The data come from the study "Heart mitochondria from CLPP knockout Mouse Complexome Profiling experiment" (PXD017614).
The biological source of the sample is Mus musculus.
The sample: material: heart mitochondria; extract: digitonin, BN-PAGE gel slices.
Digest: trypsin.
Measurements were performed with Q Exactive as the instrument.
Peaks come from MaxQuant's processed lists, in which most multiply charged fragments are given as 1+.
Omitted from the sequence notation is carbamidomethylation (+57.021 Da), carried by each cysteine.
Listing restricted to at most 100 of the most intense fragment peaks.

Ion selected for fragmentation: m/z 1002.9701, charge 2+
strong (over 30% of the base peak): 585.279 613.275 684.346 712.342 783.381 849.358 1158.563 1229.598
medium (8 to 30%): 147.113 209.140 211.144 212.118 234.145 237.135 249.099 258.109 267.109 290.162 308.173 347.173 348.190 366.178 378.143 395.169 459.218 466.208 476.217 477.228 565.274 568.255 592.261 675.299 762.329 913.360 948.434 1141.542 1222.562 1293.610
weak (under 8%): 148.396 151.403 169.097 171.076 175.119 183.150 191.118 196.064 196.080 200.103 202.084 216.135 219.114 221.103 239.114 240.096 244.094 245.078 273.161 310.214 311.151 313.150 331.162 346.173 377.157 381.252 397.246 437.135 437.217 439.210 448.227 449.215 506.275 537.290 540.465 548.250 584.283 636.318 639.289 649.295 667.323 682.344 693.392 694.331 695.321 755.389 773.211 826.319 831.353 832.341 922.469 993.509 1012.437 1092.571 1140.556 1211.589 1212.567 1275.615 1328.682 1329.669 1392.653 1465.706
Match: FAQEHVAPLVSSM(+15.99)DENSK
Match probability: 0.99
Precursor mass error: -0.1 ppm
Explained intensity: 86%
Backbone bonds with an ion: 14 of 17
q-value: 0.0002
Measured neutral mass: 2003.926 Da
Order not shown by the fragments: F1-A2, P8-L9, S12-M13
Peak annotations:
613.275: b5
712.342: b6
585.279: a5
1229.598: y12-CH4SO
783.381: b7
1158.563: y11-CH4SO
684.346: a6
849.358: y8-CH4SO
1222.562: y11
1293.610: y12
234.145: y2
348.190: y3
237.135: HV internal
267.109: EH internal
477.228: y4
258.109: QE internal
476.217: b4
913.360: y8
347.173: b3
592.261: y5
209.140: HV-CO internal
366.178: EHV internal
762.329: y7-CH4SO
211.144: PL internal
948.434: y9-CH4SO
459.218: y4-H2O
249.099: EH-H2O internal
308.173: HVA internal
395.169: QEH internal
147.113: y1
466.208: AQEH internal
675.299: y6-CH4SO
200.103: AQ internal
755.389: a7
191.118: a2
219.114: b2
993.509: b9
437.217: EHVA internal
310.214: PLV internal
377.157: QEH-H2O internal
331.162: y3-NH3
1328.682: y13-CH4SO
1392.653: y13
826.319: y7
381.252: VAPL internal
695.321: b6-NH3
183.150: PL-CO internal
397.246: PLVS internal
1012.437: y9
1092.571: b10
216.135: y2-H2O
437.135: SSM(+15.99)D internal
694.331: b6-H2O
239.114: EH-CO internal
245.078: DE internal
244.094: EN internal
202.084: NS internal
169.097: AP internal